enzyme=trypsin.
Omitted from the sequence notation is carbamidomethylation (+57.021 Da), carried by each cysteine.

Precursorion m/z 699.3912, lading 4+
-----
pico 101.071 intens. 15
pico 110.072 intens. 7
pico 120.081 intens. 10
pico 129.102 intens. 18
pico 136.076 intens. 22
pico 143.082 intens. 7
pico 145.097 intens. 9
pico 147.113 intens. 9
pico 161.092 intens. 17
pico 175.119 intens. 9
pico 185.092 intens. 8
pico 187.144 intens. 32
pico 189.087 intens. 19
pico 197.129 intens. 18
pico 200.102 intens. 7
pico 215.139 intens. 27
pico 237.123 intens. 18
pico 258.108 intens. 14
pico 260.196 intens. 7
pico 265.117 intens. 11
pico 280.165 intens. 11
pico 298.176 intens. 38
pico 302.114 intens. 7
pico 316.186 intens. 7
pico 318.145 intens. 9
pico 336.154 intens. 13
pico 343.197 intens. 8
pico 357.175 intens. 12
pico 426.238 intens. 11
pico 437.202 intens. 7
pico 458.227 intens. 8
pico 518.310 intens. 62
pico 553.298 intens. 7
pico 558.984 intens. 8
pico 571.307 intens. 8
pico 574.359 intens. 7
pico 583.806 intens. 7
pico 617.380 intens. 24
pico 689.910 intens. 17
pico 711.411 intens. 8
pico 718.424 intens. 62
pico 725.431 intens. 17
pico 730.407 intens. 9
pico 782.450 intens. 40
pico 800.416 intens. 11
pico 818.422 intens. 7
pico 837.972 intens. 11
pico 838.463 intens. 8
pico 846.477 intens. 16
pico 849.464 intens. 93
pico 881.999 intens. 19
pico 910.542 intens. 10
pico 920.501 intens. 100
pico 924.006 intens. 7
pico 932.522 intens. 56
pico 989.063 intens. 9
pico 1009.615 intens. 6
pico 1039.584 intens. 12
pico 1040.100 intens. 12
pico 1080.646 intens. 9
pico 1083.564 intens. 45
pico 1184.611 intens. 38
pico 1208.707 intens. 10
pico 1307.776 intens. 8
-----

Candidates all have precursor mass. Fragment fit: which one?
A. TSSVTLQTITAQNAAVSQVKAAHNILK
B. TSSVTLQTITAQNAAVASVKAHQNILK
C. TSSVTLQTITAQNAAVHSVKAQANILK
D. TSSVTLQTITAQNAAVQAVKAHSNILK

It is D, TSSVTLQTITAQNAAVQAVKAHSNILK. Matching the b and y ions to the spectrum gives 15 for A, 15 for B, 15 for C and 20 for D.

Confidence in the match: 99%
Marked peaks: 101.071: imm Q, 110.072: imm H, 129.102: y(1)-H2O, 147.113: y(1), 161.092: a(2), 187.144: y(3)++, 189.087: b(2), 258.108: b(3)-H2O, 260.196: y(2), 343.197: internal TLQ, 357.175: b(4)-H2O, 458.227: b(5)-H2O, 571.307: b(6)-H2O, 574.359: y(5), 689.910: y(13)++, 711.411: y(6), 725.431: y(14)++, 782.450: y(7), 800.416: b(8)-H2O, 818.422: b(8), 837.972: y(16)-NH3++, 846.477: y(16)++, 881.999: y(17)++, 910.542: y(8), 924.006: y(18)-NH3++, 932.522: y(18)++, 989.063: y(19)++, 1009.615: y(9), 1039.584: y(20)++, 1080.646: y(10), 1208.707: y(11), 1307.776: y(12)
Further peaks fit a co-eluting peptide: LTTYAMTVPFVR (2+, m/z 699.88): 175.119: y(1), 215.139: b(2), 316.186: b(3), 518.310: y(4), 617.380: y(5), 718.424: y(6), 849.464: y(7), 920.501: y(8), 1083.564: y(9), 1184.611: y(10)